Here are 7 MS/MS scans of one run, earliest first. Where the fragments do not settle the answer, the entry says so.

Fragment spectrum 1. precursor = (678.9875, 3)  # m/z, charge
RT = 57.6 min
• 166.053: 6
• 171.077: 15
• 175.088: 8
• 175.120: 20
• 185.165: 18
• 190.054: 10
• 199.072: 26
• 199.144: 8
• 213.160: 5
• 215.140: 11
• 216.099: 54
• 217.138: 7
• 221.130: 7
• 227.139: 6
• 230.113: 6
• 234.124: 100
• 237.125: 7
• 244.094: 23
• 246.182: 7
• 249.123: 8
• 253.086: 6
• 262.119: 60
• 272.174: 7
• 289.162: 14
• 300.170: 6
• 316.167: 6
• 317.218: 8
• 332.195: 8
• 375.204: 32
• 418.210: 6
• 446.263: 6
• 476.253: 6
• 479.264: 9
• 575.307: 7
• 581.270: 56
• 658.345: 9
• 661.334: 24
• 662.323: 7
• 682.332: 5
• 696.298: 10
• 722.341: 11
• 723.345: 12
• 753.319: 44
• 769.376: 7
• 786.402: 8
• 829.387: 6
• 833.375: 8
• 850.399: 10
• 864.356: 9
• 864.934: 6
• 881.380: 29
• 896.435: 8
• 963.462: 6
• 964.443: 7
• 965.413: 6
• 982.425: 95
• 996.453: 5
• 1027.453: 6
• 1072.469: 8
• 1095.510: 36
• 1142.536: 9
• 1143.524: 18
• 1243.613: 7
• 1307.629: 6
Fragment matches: {"246.18": "y2 +VK", "317.22": "y3 +A", "446.26": "y4 +E", "575.31": "y5 +E", "722.34": "y6 +M[+15.9949]", "850.40": "y7 +Q", "1307.63": "y11", "896.44": "y15^2", "244.09": "b2 +[+57.0215]-GE", "829.39": "b7", "1072.47": "b9 +NE", "658.35": "y6-CH4SO", "786.40": "y7-CH4SO", "833.38": "y7-NH3", "1243.61": "y11-CH4SO", "216.10": "a2"}
Matches: {"[+57.0215]-GETFVHTNELQM[+15.9949]EEAVK": "fair, 65%", "GE[+57.0215]TFVHTNELQM[+15.9949]EEAVK": "speculative, 10%"}
Same sequence; the site is what is uncertain.

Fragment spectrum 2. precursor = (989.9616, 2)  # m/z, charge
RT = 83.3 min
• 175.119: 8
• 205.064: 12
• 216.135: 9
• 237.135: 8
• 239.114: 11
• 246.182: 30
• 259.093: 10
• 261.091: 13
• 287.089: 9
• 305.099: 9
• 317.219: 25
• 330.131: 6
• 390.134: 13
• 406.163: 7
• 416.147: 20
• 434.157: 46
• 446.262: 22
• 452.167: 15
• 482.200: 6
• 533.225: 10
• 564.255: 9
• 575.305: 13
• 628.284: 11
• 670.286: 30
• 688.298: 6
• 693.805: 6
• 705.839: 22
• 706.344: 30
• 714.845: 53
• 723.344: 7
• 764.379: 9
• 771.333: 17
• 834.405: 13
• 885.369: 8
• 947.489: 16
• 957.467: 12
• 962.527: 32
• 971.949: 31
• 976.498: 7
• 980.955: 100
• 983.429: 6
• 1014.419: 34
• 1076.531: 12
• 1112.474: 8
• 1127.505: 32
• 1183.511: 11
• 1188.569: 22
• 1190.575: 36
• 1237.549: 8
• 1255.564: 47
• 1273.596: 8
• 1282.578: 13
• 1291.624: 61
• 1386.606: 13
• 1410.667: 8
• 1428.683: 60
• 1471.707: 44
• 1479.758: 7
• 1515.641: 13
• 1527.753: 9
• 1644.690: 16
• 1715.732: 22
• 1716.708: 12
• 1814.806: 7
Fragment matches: {"175.12": "y1 +R", "976.50": "y9", "1188.57": "y11 +PD", "1471.71": "y13 +PW", "205.06": "b2 +M[+15.9949]G", "957.47": "precursor-CH4SO^2", "980.96": "precursor-NH3^2"}
Matches: {"M[+15.9949]GSSKPWPDAMEALTGQR with an M+1 precursor": "tentative, 55%"}

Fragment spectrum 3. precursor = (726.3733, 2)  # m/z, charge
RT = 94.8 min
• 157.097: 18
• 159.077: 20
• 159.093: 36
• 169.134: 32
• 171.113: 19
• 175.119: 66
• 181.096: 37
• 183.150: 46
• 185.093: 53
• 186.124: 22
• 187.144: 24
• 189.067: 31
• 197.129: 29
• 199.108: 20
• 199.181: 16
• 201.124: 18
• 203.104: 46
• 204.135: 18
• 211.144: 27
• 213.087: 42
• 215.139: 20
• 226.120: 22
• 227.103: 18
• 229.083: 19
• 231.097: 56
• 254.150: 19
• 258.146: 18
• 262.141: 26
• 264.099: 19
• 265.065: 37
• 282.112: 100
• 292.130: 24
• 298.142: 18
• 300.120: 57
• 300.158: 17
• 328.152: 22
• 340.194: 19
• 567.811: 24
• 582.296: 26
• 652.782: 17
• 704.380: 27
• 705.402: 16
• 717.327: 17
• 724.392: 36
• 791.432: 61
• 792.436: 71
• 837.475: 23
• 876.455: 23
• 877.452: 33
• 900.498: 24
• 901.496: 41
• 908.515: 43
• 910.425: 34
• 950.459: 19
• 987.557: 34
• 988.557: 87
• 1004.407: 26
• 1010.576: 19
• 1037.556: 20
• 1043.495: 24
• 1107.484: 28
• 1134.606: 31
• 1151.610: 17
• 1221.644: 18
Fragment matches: {"724.39": "y6", "837.48": "y7 +I", "908.52": "y8 +A", "1037.56": "y9 +Q[+0.9840]", "1134.61": "y10 +P", "567.81": "y10^2", "1221.64": "y11 +S", "231.10": "b2 +TE", "213.09": "b2-H2O", "300.12": "b3-H2O", "203.10": "a2", "298.14": "int PQ[+0.9840]A"}
Matches: {"TESPQ[+0.9840]AIYDSLVK": "good, 90%"}
Modifications: deamidation on Q5
Calculated monoisotopic mass: 1450.7191 Da
Explained intensity: 21%
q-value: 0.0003

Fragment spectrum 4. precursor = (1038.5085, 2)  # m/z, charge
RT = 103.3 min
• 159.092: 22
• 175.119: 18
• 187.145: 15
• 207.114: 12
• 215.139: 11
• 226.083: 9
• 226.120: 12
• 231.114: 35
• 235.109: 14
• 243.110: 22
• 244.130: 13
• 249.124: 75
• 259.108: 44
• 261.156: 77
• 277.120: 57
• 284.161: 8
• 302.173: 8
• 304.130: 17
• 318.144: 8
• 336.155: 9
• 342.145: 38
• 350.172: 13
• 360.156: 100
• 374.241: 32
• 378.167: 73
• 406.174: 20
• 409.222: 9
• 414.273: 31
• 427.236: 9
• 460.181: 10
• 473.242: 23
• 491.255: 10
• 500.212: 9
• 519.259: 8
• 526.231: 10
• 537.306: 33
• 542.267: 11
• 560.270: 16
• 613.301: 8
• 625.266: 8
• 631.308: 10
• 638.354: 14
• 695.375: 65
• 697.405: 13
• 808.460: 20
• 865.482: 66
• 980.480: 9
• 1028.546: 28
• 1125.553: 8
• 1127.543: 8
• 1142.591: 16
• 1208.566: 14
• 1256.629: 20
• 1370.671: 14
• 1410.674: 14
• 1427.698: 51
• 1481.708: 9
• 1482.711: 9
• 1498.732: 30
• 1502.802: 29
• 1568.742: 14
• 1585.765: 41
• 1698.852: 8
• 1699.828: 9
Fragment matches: {"261.16": "y2 +NK", "374.24": "y3 +I", "537.31": "y4 +Y", "638.35": "y5 +T", "695.38": "y6 +G", "808.46": "y7 +L", "865.48": "y8 +G", "1028.55": "y9 +Y", "1142.59": "y10 +N", "1256.63": "y11 +N", "1370.67": "y12 +N", "1427.70": "y13 +G", "1498.73": "y14 +A", "1585.77": "y15 +S", "1698.85": "y16 +L", "277.12": "b2 +[+42.0106]-SF", "378.17": "b3 +T", "491.26": "b4 +L", "244.13": "y2-NH3", "1125.55": "y10-NH3", "1410.67": "y13-NH3", "1481.71": "y14-NH3", "1568.74": "y15-NH3", "259.11": "b2-H2O", "360.16": "b3-H2O", "473.24": "b4-H2O", "560.27": "b5-H2O", "631.31": "b6-H2O", "249.12": "a2", "350.17": "a3", "187.15": "int TL-CO", "215.14": "int TL", "243.11": "int AGN", "284.16": "int TLS-H2O", "302.17": "int TLS", "1482.71": "y14-NH3 13C"}
Matches: {"[+42.0106]-SFTLSAGNNNYGLGTYINK": "good, 85%"}
Modifications: acetylation on the N-terminus
Calculated monoisotopic mass: 2074.9960 Da
Explained intensity: 72%
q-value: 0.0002

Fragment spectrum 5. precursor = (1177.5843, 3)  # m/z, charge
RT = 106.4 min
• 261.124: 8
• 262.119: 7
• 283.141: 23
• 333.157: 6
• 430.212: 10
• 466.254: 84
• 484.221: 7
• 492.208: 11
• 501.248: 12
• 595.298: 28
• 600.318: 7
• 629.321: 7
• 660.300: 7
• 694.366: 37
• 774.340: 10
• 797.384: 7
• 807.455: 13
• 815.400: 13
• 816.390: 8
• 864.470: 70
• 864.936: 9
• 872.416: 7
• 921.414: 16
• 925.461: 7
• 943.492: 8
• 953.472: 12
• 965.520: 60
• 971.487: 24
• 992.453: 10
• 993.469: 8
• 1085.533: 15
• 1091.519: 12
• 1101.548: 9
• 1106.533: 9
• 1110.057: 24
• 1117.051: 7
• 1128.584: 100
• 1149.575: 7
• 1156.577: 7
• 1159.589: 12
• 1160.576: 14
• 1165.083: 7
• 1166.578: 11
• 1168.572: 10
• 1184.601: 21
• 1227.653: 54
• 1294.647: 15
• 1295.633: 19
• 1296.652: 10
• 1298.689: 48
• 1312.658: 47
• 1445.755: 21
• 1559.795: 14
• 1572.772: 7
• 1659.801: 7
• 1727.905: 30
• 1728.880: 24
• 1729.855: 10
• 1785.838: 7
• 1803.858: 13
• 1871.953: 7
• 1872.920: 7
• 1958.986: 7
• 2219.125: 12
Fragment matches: {"466.25": "y4", "595.30": "y5 +E", "694.37": "y6 +V", "807.46": "y7 +I", "864.47": "y8 +G", "965.52": "y9 +T", "1128.58": "y10 +Y", "1227.65": "y11 +V", "1298.69": "y12 +A", "1445.76": "y13 +F", "1559.80": "y14 +N", "1727.91": "y16 +PA", "1871.95": "y18 +GS", "1958.99": "y19 +S", "2219.13": "y21 +PY", "1110.06": "y21^2", "629.32": "b5", "815.40": "b6 +W", "872.42": "b7 +G", "971.49": "b8 +V", "1085.53": "b9 +N", "1184.60": "b10 +V", "1312.66": "b11 +Q", "1572.77": "b13 +PY", "1659.80": "b14 +S", "1803.86": "b16 +GS", "1117.05": "b20^2", "1101.55": "y21-NH3^2", "1165.08": "y22-H2O^2", "797.38": "b6-H2O", "953.47": "b8-H2O", "1166.58": "b10-H2O", "1294.65": "b11-H2O", "1295.63": "b11-NH3", "1785.84": "b16-H2O", "943.49": "a8", "261.12": "int PY", "262.12": "int NF", "283.14": "int PAN", "333.16": "int ANF", "430.21": "int PANF", "492.21": "int PYSGS", "501.25": "int PANFA", "600.32": "int PANFAV"}
Matches: {"[+42.0106]-LKSEEWGVNVQPYSGSPANFAVYTGIVEPHGR": "tentative, 60%"}

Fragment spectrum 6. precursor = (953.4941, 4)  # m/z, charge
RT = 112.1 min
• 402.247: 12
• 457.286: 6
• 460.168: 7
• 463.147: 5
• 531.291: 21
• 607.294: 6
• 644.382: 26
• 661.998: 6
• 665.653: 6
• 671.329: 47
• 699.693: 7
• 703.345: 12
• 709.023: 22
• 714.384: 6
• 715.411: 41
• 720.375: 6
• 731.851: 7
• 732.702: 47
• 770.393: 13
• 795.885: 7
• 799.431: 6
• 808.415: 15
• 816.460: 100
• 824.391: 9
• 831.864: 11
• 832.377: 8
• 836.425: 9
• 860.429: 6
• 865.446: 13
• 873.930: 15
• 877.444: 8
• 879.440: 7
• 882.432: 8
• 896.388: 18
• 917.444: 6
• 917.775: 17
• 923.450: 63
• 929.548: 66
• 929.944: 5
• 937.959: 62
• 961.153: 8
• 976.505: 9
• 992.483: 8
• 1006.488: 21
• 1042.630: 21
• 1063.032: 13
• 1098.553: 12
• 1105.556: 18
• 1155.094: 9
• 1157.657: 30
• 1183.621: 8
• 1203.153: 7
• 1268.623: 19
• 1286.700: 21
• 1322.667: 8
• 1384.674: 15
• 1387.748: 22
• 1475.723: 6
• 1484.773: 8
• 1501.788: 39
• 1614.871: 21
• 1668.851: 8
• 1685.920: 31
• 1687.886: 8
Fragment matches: {"402.25": "y3 +NLR", "531.29": "y4 +E", "644.38": "y5 +I", "715.41": "y6 +A", "816.46": "y7 +T", "929.55": "y8 +I", "1042.63": "y9 +I", "1157.66": "y10 +D", "1286.70": "y11 +E", "1387.75": "y12 +T", "1501.79": "y13 +N", "1614.87": "y14 +I", "1685.92": "y15 +A", "1203.15": "y23^2", "714.38": "b6", "877.44": "b7 +Y", "976.51": "b8 +V", "1105.56": "b9 +E", "1268.62": "b10 +Y", "703.35": "b11^2 +H", "731.85": "b12^2 +G", "795.89": "b14^2 +GA", "824.39": "b15^2 +G", "873.93": "b16^2 +V", "937.96": "b17^2 +Q", "1006.49": "b18^2 +H", "671.33": "b18^3", "1063.03": "b19^2 +I", "709.02": "b19^3", "1098.55": "b20^2 +A", "732.70": "b20^3", "1155.09": "b21^2 +I", "770.39": "b21^3", "808.42": "b22^3 +N", "1384.67": "b25^2 +TED", "923.45": "b25^3", "961.15": "b26^3 +I", "799.43": "y7-NH3", "1484.77": "y13-NH3", "460.17": "int NTED"}
Matches: {"KSQIQEYVEYHGGAGVQHIAINTEDIITAIENLR with an M+1 precursor": "firm, 99%"}
Modifications: none
Calculated monoisotopic mass: 3808.9384 Da
Explained intensity: 83%
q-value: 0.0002

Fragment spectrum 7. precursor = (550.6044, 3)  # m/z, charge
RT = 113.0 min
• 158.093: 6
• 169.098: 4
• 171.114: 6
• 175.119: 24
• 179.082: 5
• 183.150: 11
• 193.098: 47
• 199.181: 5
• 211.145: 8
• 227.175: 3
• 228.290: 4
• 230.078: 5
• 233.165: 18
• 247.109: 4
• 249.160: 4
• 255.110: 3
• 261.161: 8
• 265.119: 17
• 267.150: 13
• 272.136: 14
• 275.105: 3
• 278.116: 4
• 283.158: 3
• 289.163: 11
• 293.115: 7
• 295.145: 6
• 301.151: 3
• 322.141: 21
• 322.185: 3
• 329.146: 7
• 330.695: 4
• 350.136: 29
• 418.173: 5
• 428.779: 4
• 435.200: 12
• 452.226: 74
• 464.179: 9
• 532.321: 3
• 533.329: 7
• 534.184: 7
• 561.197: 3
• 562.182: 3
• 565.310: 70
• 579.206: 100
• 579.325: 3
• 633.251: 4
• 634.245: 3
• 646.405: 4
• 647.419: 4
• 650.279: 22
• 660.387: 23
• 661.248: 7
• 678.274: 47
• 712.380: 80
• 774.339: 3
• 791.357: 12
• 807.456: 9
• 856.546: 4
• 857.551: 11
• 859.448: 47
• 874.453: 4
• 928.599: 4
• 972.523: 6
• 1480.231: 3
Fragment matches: {"175.12": "y1 +R", "289.16": "y2 +N", "452.23": "y3 +Y", "565.31": "y4 +I", "283.16": "y4^2", "712.38": "y5 +F", "859.45": "y6 +F", "972.52": "y7 +L", "350.14": "b2 +[+57.0215]-YE", "464.18": "b3 +N", "579.21": "b4 +D", "678.27": "b5 +V", "791.36": "b6 +L", "158.09": "y1-NH3", "272.14": "y2-NH3", "435.20": "y3-NH3", "561.20": "b4-H2O", "562.18": "b4-NH3", "661.25": "b5-NH3", "774.34": "b6-NH3", "193.10": "a1", "322.14": "a2", "650.28": "a5", "230.08": "int ND", "233.17": "int LF-CO", "261.16": "int LF", "267.15": "int FF-CO", "278.12": "int YN", "295.15": "int FF", "329.15": "int NDV"}
Matches: {"[+57.0215]-YENDVLFFIYNR": "tentative, 50%", "YE[+57.0215]NDVLFFIYNR": "speculative, 15%"}
Same sequence; the site is what is uncertain.

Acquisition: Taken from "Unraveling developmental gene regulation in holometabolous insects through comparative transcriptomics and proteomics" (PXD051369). Material from Bombyx mori was analysed. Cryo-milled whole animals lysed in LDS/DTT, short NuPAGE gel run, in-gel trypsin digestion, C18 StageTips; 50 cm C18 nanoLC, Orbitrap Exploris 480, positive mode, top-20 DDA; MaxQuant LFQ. Sample details: material: whole animal; time: pupa, day 3 post-pupation; stage: pupa. Protease for the digest: trypsin. MS/MS on Orbitrap Exploris 480, fragmentation by HCD.